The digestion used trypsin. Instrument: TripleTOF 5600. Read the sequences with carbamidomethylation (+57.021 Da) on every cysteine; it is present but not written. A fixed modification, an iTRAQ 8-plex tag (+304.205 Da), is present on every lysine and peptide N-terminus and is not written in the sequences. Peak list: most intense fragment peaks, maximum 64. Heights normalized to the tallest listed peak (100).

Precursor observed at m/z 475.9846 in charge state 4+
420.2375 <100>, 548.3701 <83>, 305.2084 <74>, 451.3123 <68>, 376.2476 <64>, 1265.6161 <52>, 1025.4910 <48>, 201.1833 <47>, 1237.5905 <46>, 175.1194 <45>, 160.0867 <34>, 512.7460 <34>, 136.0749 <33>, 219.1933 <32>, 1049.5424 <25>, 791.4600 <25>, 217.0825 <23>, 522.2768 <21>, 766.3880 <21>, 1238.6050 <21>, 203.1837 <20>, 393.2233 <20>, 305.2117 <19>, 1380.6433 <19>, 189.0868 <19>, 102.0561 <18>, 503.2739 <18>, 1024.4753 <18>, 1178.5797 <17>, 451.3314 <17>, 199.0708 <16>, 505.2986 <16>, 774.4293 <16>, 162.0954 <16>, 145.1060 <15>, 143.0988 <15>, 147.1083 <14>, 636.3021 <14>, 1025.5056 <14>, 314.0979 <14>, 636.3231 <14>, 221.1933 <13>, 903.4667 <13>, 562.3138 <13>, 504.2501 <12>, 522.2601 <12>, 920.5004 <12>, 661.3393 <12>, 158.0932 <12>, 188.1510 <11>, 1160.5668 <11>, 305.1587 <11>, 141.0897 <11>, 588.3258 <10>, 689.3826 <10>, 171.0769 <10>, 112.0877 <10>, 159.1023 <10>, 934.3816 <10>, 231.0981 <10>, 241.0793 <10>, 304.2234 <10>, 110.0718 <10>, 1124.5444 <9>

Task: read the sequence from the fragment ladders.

With a charge of 4+, the precursor at m/z 475.9846 amounts to 1899.909 Da as a neutral molecule.

Start at 19.018 (water plus a proton) and follow the y series from the C-terminus:
y1 175.1194: +156.1016 = R
y3 393.2233: +218.1039 = perhaps A + F (order unknown)
y4 522.2601: +129.0368 = E
y6 791.4600: +269.1999 = perhaps L/I + R (order unknown)
y7 920.5004: +129.0404 = E
y8 1049.5424: +129.0420 = E
y9 1178.5797: +129.0373 = E
y10 1265.6161: +87.0364 = S
y11 1380.6433: +115.0272 = D
Spacing between the final y ion and MH+: 520.27 = perhaps D + T, or E + S, after taking off the terminal +304.21 (order unknown)

b series (read from the N-terminus; start 1.007, a proton):
b1 420.2375: +419.2302 = D with the terminal +304.21
b3 636.3231: +216.0856 = perhaps D + T, or E + S (order unknown)

b 420.2375 plus y 1380.6433 differs from the neutral mass plus two protons by 101.04 = T

Partial sequence: DTDSEEE[269.1999]E[218.1039]R.

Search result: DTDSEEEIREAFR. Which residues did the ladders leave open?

- IR: calculated 269.185, observed 269.1999
- AF: calculated 218.106, observed 218.1039
Total: 1899.912 Da calculated, 1899.909 Da from the precursor.

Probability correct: 0.99
Interpreted peaks: 175.1194: y_1 | 393.2233: y_3 | 522.2601: y_4 | 791.4600: y_6 | 920.5004: y_7 | 1049.5424: y_8 | 1178.5797: y_9 | 1265.6161: y_10 | 1380.6433: y_11 | 420.2375: b_1 | 636.3231: b_3 | 158.0932: y_1-NH3 | 305.1587: y_2-NH3 | 504.2501: y_4-H2O | 661.3393: y_5-NH3 | 774.4293: y_6-NH3 | 903.4667: y_7-NH3 | 1160.5668: y_9-H2O | 503.2739: b_2-H2O | 102.0561: imm. E | 112.0877: imm. R-NH3 | 305.2117: cleaved tag